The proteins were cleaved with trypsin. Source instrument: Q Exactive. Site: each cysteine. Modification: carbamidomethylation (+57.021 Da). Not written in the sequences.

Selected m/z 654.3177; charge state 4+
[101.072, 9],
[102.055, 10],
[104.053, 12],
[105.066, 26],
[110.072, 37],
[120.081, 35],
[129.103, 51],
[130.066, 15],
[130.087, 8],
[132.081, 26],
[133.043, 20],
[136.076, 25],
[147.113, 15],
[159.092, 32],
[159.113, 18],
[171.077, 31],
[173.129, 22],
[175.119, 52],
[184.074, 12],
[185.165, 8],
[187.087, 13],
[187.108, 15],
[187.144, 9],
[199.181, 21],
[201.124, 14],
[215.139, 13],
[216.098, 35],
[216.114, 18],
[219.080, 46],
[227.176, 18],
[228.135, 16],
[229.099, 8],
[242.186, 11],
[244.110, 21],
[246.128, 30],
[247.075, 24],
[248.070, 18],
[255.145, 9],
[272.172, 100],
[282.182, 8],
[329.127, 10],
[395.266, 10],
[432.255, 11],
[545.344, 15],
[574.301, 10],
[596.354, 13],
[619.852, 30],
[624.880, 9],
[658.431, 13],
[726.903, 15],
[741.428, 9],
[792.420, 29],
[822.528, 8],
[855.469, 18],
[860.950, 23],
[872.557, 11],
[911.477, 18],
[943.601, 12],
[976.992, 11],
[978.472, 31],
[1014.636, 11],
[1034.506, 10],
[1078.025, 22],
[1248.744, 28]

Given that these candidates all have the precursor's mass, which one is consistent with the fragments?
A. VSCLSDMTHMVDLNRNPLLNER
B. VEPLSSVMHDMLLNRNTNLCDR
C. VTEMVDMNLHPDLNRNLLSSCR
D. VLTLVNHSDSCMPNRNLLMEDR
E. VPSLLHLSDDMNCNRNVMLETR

(A)
In terms of matched b and y ions, the counts are 13 for A, 1 for B, 2 for C, 1 for D and 1 for E.

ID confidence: 99%
Annotated peaks: 175.119 = y1+, 110.072 = Imm-H, 619.852 = y10++, 792.420 = y13++, 860.950 = y14++, 1078.025 = y18++, 133.043 = Imm-C(cam), 855.469 = y7+, 911.477 = y15++, 159.113 = a2+, 187.108 = b2+, 726.903 = y12++, 104.053 = Imm-M, 976.992 = y16++, 102.055 = Imm-E, 1034.506 = y17++, 329.127 = b3-H2O+, 574.301 = y14+++, 741.428 = y6+